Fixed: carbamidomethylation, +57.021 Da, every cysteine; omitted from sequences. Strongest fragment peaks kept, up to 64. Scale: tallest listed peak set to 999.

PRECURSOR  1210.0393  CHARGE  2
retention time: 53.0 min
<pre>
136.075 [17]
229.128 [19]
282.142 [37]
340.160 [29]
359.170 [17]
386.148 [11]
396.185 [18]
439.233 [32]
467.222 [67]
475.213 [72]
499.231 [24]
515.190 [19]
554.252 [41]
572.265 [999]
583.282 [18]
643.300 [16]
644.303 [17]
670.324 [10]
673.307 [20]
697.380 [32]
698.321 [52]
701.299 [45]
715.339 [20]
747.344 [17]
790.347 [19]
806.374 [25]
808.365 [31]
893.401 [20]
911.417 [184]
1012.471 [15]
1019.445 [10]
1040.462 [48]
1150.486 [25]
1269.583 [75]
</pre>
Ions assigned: {"136.075": "immonium Y", "282.142": "internal PPS", "340.160": "internal PGGGA", "359.170": "internal PGGF", "396.185": "internal PPSGG", "467.222": "internal PPSGGA", "475.213": "y6", "554.252": "y7-H2O", "572.265": "y7", "643.300": "y8", "790.347": "b8-H2O", "808.365": "b8", "893.401": "y12-H2O", "911.417": "y12", "1019.445": "b11", "1040.462": "y13-H2O", "1150.486": "b12", "1269.583": "y16"}
Best candidate: LYQSAGGMPGGMPGGFPGGGAPPSGGAS [probable]
Modified residues: none
Calculated monoisotopic mass: 2418.0733 Da
Bond coverage: 7 of 27
Source protein: Heat shock cognate 71 kDa protein (HSPA8, P11142)
Neutral mass: 2418.064 Da

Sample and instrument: The sample under study is from Homo sapiens. Experimental condition: material: cell lysate; method: SILAC, Q Exactive; silac pair: MCF-10A vs MCF-7. For these spectra the fragmentation method was HCD.